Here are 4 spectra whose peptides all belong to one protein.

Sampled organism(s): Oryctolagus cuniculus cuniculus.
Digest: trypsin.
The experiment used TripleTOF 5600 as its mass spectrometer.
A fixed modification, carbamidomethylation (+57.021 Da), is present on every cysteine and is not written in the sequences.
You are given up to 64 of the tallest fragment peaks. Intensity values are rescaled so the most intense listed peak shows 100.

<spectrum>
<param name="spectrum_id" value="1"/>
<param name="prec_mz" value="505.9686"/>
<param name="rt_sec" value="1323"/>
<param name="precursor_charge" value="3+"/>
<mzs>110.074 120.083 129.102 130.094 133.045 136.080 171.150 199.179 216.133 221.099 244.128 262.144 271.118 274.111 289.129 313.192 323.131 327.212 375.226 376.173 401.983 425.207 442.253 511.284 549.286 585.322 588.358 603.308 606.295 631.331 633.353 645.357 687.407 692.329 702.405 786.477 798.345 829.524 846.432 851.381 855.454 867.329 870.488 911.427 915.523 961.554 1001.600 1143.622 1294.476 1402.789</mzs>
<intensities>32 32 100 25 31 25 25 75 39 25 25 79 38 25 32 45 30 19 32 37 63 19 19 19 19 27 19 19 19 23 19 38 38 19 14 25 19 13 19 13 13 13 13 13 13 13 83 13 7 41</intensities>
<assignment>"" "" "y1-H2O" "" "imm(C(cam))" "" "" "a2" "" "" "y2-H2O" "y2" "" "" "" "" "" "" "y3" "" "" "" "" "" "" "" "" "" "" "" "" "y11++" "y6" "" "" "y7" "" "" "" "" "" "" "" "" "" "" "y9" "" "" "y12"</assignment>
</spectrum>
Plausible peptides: {"ILCKSKVVNVIDK": 0.99}

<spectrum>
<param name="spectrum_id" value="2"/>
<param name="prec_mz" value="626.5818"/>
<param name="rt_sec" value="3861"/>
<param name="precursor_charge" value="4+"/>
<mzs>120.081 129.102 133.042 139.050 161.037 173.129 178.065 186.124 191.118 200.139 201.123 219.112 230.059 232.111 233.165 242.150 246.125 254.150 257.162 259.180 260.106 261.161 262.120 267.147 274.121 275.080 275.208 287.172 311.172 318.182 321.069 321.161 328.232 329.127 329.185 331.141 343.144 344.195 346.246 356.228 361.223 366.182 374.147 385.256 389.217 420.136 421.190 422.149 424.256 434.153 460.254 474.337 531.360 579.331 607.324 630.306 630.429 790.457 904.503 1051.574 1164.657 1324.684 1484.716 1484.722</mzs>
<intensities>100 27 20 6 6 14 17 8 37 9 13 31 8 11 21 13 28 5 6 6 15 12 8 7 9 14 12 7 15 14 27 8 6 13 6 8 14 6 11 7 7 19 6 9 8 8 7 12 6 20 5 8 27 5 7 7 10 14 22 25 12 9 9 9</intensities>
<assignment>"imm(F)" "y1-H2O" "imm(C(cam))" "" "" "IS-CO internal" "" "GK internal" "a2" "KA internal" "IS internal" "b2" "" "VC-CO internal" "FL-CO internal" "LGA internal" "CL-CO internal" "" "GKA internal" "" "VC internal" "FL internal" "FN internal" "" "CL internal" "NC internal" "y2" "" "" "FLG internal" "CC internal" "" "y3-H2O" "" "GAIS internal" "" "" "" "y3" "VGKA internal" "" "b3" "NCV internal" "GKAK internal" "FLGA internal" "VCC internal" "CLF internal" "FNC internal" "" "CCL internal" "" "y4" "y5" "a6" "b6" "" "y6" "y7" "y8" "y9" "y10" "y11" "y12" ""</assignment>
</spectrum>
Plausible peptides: {"AFFLGAISIVCCLFNCVGKAKK": 0.99}

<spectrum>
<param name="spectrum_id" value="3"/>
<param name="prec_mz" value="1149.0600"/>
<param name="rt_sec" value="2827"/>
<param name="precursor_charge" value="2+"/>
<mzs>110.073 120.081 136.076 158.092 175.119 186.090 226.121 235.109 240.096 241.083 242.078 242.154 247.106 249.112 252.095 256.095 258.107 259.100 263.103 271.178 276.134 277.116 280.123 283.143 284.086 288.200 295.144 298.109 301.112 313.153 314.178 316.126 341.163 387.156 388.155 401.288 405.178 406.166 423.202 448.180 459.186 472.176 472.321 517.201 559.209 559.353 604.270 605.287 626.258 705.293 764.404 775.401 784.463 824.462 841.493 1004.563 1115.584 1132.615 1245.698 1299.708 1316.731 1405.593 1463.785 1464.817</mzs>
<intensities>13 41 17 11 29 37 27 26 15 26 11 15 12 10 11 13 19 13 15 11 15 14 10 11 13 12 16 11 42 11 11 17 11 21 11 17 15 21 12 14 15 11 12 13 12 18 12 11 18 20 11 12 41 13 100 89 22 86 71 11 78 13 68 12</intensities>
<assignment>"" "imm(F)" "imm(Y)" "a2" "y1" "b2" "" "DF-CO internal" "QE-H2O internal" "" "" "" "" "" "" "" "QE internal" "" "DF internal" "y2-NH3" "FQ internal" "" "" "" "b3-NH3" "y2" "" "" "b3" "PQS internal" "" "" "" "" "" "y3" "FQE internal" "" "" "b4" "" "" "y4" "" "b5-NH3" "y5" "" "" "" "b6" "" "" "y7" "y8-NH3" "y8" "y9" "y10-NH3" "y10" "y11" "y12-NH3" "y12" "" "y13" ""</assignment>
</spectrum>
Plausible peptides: {"NADFQEEFALQYGPQSALLR": 0.99}

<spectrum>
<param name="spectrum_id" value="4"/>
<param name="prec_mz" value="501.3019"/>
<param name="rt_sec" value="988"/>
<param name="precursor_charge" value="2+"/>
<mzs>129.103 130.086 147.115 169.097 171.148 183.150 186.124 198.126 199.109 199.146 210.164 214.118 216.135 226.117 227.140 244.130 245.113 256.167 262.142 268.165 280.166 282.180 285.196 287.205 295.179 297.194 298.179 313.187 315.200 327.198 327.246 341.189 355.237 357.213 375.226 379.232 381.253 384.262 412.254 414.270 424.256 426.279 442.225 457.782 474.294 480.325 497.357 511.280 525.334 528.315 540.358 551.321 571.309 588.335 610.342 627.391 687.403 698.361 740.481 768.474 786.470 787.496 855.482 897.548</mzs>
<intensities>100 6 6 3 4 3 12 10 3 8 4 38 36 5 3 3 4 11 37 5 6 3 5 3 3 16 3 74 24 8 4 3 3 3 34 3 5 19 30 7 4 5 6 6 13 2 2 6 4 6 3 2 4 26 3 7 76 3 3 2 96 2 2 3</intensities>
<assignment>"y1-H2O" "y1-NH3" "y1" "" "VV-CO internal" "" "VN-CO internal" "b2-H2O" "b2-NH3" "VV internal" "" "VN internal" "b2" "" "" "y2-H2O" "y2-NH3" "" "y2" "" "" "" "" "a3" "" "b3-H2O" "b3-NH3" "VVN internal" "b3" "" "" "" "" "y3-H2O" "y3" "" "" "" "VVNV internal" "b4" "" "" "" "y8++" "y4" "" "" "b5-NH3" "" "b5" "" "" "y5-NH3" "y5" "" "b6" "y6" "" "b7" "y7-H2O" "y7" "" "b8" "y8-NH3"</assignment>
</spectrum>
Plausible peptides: {"SKVVNVIDK": 0.99}

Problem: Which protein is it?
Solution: Uncharacterized protein (LOC108178086, A0A5F9C635).

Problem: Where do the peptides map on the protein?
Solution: ILCKSKVVNVIDK (35-47), SKVVNVIDK (39-47), NADFQEEFALQYGPQSALLR (56-75), AFFLGAISIVCCLFNCVGKAKK (120-141).

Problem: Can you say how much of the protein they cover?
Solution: Out of 144 residues, 55; that is 38%.